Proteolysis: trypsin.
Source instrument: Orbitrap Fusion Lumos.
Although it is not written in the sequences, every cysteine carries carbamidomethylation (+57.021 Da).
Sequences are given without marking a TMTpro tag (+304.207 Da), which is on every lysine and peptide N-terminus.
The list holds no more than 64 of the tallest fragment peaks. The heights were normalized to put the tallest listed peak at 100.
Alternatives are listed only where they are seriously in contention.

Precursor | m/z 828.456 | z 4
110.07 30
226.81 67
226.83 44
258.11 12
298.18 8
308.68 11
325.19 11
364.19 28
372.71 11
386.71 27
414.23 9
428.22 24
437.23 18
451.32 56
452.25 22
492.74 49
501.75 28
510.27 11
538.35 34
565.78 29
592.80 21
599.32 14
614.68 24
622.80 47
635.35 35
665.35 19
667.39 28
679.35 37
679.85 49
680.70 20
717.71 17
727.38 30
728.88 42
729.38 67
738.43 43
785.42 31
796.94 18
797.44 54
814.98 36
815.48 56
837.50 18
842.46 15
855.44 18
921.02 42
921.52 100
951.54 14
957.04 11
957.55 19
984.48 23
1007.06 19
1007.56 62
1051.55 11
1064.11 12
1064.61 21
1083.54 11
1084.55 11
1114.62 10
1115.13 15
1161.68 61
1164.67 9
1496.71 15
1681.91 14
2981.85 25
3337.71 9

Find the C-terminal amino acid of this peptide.
Lysine (K)

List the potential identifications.
MAQHTEQGGIVILTTHQPLNVAESK
Estimated probability: 99%

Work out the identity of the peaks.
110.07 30 imm H
226.81 67 ?
226.83 44 ?
258.11 12 internal EQ
298.18 8 ?
308.68 11 ?
325.19 11 internal PLN
364.19 28 ?
372.71 11 ?
386.71 27 b4++
414.23 9 ?
428.22 24 ?
437.23 18 b5++
451.32 56 y1
452.25 22 ?
492.74 49 b6-H2O++
501.75 28 b6++
510.27 11 ?
538.35 34 y2
565.78 29 b7++
592.80 21 ?
599.32 14 ?
614.68 24 ?
622.80 47 b9++
635.35 35 b3
665.35 19 ?
667.39 28 y3
679.35 37 b10++
679.85 49 b10++ isotope
680.70 20 ?
717.71 17 ?
727.38 30 ?
728.88 42 b11++
729.38 67 b11++ isotope
738.43 43 y4
785.42 31 b12++
796.94 18 ?
797.44 54 ?
814.98 36 ?
815.48 56 ?
837.50 18 y5
842.46 15 ?
855.44 18 ?
921.02 42 ?
921.52 100 ?
951.54 14 y6
957.04 11 ?
957.55 19 ?
984.48 23 b6-H2O
1007.06 19 ?
1007.56 62 ?
1051.55 11 ?
1064.11 12 ?
1064.61 21 ?
1083.54 11 ?
1084.55 11 ?
1114.62 10 ?
1115.13 15 ?
1161.68 61 y8
1164.67 9 ?
1496.71 15 ?
1681.91 14 ?
2981.85 25 ?
3337.71 9 ?

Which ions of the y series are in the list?
y1, y2, y3, y4, y5, y6 and y8.

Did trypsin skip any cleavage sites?
No missed sites.

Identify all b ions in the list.
b3, b4, b5, b6, b7, b9, b10, b11 and b12.

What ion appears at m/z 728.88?
m/z 728.88 is due to b11++, that is, the first 11 residues (MAQHTEQGGIV), charge 2+.